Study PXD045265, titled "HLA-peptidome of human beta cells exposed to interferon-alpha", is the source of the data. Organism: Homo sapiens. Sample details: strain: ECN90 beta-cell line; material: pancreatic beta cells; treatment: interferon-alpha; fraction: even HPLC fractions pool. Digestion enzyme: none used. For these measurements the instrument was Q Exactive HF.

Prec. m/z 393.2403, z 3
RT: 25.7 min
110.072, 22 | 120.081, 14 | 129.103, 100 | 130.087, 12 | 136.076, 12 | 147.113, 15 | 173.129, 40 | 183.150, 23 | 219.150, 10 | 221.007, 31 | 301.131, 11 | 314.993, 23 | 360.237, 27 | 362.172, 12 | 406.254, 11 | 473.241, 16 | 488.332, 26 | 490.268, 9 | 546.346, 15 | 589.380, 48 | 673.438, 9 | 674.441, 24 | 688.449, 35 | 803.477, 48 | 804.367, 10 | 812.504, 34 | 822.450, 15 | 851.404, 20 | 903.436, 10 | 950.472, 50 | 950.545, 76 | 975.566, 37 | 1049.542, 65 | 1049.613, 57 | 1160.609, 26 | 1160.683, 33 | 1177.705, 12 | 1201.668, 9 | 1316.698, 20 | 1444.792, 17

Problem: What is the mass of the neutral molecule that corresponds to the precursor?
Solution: 1176.699 Da, obtained as 3 × (m/z − 1.00728).

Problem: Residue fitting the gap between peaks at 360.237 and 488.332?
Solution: A difference of 128.095 is observed; it matches lysine (K), residue mass 128.095.

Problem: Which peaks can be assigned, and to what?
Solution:
147.113,y1
360.237,y3
488.332,y4
589.380,y5
688.449,y6
803.477,y7
950.545,y8
1049.613,y9
490.268,b4
129.103,y1-H2O
130.087,y1-NH3
473.241,b4-NH3
1177.705,prec
362.172,int VFD
120.081,immonium F

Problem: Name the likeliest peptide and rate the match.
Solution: KVFDVTKGRK [0.99]

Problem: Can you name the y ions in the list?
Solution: y1, y3, y4, y5, y6, y7, y8 and y9.

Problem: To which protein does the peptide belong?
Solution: Membrane-associated progesterone receptor component 1 (PGRMC1, O00264), residues 96 to 105.

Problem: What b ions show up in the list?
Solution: b4.

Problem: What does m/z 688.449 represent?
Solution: The signal at m/z 688.449 is annotated y6: the last 6 residues (VTKGRK), charge 1+.